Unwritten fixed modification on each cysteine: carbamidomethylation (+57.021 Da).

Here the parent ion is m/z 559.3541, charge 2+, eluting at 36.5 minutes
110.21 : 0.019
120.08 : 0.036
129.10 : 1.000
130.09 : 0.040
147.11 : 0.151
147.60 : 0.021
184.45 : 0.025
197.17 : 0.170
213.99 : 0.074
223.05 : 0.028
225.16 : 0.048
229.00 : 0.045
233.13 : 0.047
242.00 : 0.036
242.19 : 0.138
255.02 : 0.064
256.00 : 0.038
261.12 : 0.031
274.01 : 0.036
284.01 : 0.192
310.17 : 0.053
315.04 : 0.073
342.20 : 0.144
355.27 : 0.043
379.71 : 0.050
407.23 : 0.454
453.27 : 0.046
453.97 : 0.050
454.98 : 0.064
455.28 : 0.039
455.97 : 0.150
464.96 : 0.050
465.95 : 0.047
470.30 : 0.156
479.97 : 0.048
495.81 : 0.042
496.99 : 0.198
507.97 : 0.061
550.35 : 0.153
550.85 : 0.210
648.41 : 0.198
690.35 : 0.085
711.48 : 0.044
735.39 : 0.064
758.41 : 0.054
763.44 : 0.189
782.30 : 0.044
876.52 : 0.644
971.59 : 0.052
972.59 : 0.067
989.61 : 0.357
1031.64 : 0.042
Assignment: KLLDLKPYK [confident, 99%]
Mods: none
Error: +2.7 ppm
Neutral mass: 1116.694 Da
Stretches of unproven order: L5-K6
Assigned peaks:
  147.11 y(1) +K
  310.17 y(2) +Y
  407.23 y(3) +P
  648.41 y(5) +LK
  763.44 y(6) +D
  876.52 y(7) +L
  989.61 y(8) +L
  242.19 b(2) +KL
  355.27 b(3) +L
  470.30 b(4) +D
  711.48 b(6) +LK
  971.59 b(8) +PY
  129.10 y(1)-H2O
  130.09 y(1)-NH3
  225.16 b(2)-NH3
  453.27 b(4)-NH3
  550.35 parent-H2O²⁺
  550.85 parent-NH3²⁺
  233.13 int. PY-CO
  261.12 int. PY
  342.20 int. LLD
  455.28 int. LLDL

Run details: The sample was prepared from Homo sapiens. These are HCD spectra.